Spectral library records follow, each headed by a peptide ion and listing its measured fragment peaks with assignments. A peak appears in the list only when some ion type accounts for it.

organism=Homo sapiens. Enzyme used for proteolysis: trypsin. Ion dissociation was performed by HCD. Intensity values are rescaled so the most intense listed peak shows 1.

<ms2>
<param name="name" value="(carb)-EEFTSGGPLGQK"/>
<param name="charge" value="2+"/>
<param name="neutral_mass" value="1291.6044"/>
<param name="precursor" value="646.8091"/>
<peak_list>
  <ion mz="120.081" intensity="0.37" ann="immonium F"/>
  <ion mz="129.102" intensity="0.18" ann="y1-H2O"/>
  <ion mz="130.087" intensity="0.06" ann="y1-NH3"/>
  <ion mz="145.061" intensity="0.22" ann="a1"/>
  <ion mz="147.113" intensity="0.20" ann="y1"/>
  <ion mz="173.056" intensity="0.86" ann="b1"/>
  <ion mz="221.128" intensity="0.07" ann="int FT-CO"/>
  <ion mz="249.123" intensity="0.14" ann="int FT"/>
  <ion mz="258.144" intensity="0.08" ann="y2-NH3"/>
  <ion mz="275.170" intensity="0.04" ann="y2"/>
  <ion mz="302.097" intensity="0.67" ann="b2"/>
  <ion mz="332.192" intensity="0.32" ann="y3"/>
  <ion mz="449.163" intensity="0.15" ann="b3"/>
  <ion mz="487.257" intensity="0.06" ann="y10-H2O^2+"/>
  <ion mz="532.203" intensity="0.08" ann="b4-H2O"/>
  <ion mz="542.330" intensity="0.22" ann="y5"/>
  <ion mz="550.215" intensity="0.07" ann="b4"/>
  <ion mz="599.352" intensity="0.27" ann="y6"/>
  <ion mz="656.372" intensity="0.63" ann="y7"/>
  <ion mz="726.378" intensity="0.06" ann="y8-NH3"/>
  <ion mz="743.404" intensity="0.98" ann="y8"/>
  <ion mz="827.426" intensity="0.07" ann="y9-NH3"/>
  <ion mz="844.450" intensity="1.00" ann="y9"/>
  <ion mz="974.504" intensity="0.04" ann="y10-NH3"/>
  <ion mz="991.514" intensity="0.37" ann="y10"/>
  <ion mz="1120.556" intensity="0.18" ann="y11"/>
</peak_list>
</ms2>
Reliability: 0.99

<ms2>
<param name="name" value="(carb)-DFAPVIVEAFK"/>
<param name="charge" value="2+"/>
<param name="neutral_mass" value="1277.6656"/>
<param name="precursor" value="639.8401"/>
<peak_list>
  <ion mz="120.081" intensity="0.97" ann="immonium F"/>
  <ion mz="129.102" intensity="0.02" ann="y1-H2O"/>
  <ion mz="131.045" intensity="0.03" ann="a1"/>
  <ion mz="147.113" intensity="0.04" ann="y1"/>
  <ion mz="169.134" intensity="0.16" ann="int PV-CO"/>
  <ion mz="197.128" intensity="0.23" ann="int PV"/>
  <ion mz="213.159" intensity="0.04" ann="int VI"/>
  <ion mz="278.113" intensity="0.06" ann="a2"/>
  <ion mz="294.179" intensity="0.06" ann="y2"/>
  <ion mz="300.154" intensity="0.03" ann="int VEA"/>
  <ion mz="306.107" intensity="0.76" ann="b2"/>
  <ion mz="310.213" intensity="0.17" ann="int PVI"/>
  <ion mz="365.218" intensity="0.06" ann="y3"/>
  <ion mz="377.147" intensity="0.06" ann="b3"/>
  <ion mz="409.281" intensity="0.05" ann="int PVIV"/>
  <ion mz="451.770" intensity="0.20" ann="y8^2+"/>
  <ion mz="494.262" intensity="0.15" ann="y4"/>
  <ion mz="538.326" intensity="0.15" ann="int PVIVE"/>
  <ion mz="593.328" intensity="0.27" ann="y5"/>
  <ion mz="609.359" intensity="0.21" ann="int PVIVEA"/>
  <ion mz="706.409" intensity="0.37" ann="y6"/>
  <ion mz="805.482" intensity="0.20" ann="y7"/>
  <ion mz="902.534" intensity="1.00" ann="y8"/>
  <ion mz="973.564" intensity="0.15" ann="y9"/>
</peak_list>
</ms2>
Reliability: 0.99

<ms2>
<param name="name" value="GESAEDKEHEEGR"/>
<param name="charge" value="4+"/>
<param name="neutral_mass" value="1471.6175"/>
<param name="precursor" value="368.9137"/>
<peak_list>
  <ion mz="102.055" intensity="0.44" ann="immonium E"/>
  <ion mz="110.072" intensity="1.00" ann="immonium H"/>
  <ion mz="159.077" intensity="0.80" ann="a2"/>
  <ion mz="175.119" intensity="0.18" ann="y1"/>
  <ion mz="187.072" intensity="0.29" ann="b2"/>
  <ion mz="232.140" intensity="0.37" ann="y2"/>
  <ion mz="314.147" intensity="0.09" ann="y5^2+"/>
  <ion mz="333.821" intensity="0.07" ann="y8^3+"/>
  <ion mz="361.183" intensity="0.19" ann="y3"/>
  <ion mz="400.514" intensity="0.20" ann="y10^3+"/>
  <ion mz="429.523" intensity="0.18" ann="y11^3+"/>
  <ion mz="442.717" intensity="0.20" ann="y7^2+"/>
  <ion mz="490.224" intensity="0.39" ann="y4"/>
  <ion mz="500.233" intensity="0.34" ann="y8^2+"/>
  <ion mz="555.745" intensity="0.45" ann="y9-H2O^2+"/>
  <ion mz="564.749" intensity="0.33" ann="y9^2+"/>
  <ion mz="600.269" intensity="0.10" ann="y10^2+"/>
  <ion mz="627.287" intensity="0.35" ann="y5"/>
  <ion mz="756.321" intensity="0.10" ann="y6"/>
</peak_list>
</ms2>
Reliability: 0.99